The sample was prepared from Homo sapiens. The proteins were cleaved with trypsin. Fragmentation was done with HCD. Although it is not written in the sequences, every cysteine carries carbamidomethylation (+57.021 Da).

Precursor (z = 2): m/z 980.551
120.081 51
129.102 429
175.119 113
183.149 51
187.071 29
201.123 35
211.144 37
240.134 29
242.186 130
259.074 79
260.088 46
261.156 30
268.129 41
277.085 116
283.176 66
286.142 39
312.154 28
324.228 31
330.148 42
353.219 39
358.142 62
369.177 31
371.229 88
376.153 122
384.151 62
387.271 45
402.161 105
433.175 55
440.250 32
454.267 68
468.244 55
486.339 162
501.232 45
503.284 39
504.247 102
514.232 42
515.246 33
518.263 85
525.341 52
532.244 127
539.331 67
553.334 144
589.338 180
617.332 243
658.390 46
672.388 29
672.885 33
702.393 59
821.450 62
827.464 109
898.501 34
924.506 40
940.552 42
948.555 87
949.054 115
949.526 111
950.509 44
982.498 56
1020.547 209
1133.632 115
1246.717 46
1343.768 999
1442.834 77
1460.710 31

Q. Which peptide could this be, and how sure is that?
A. LKEM(ox)VPIIAQYGDVLVR (very strong, 99%)

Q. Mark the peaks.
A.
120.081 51 unknown
129.102 429 unknown
175.119 113 y1
183.149 51 int. PI-CO
187.071 29 unknown
201.123 35 unknown
211.144 37 int. PI
240.134 29 unknown
242.186 130 b2
259.074 79 int. EM(ox)-H2O
260.088 46 unknown
261.156 30 unknown
268.129 41 unknown
277.085 116 int. EM(ox)
283.176 66 unknown
286.142 39 unknown
312.154 28 unknown
324.228 31 int. PII
330.148 42 unknown
353.219 39 b3-H2O
358.142 62 int. EM(ox)V-H2O
369.177 31 unknown
371.229 88 b3
376.153 122 int. EM(ox)V
384.151 62 unknown
387.271 45 y3
402.161 105 unknown
433.175 55 unknown
440.250 32 unknown
454.267 68 b4-CH4SO
468.244 55 unknown
486.339 162 y4
501.232 45 unknown
503.284 39 unknown
504.247 102 int. KEM(ox)V
514.232 42 unknown
515.246 33 unknown
518.263 85 b4
525.341 52 unknown
532.244 127 unknown
539.331 67 unknown
553.334 144 b5-CH4SO
589.338 180 a5
617.332 243 b5
658.390 46 y6
672.388 29 y12++
672.885 33 y12++ iso1
702.393 59 unknown
821.450 62 y7
827.464 109 b7
898.501 34 unknown
924.506 40 unknown
940.552 42 b8
948.555 87 p-CH4SO++
949.054 115 p-CH4SO++ iso1
949.526 111 unknown
950.509 44 unknown
982.498 56 unknown
1020.547 209 y9
1133.632 115 y10
1246.717 46 y11
1343.768 999 y12
1442.834 77 y13
1460.710 31 unknown

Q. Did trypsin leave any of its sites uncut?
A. The enzyme failed to cut after K2, giving a count of 1.

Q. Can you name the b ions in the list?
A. b2, b3, b4, b5, b7 and b8.

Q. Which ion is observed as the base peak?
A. m/z 1343.768 is assigned as y12, that is, the last 12 residues (PIIAQYGDVLVR), charge 1+.

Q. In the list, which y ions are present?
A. y1, y3, y4, y6, y7, y9, y10, y11, y12 and y13.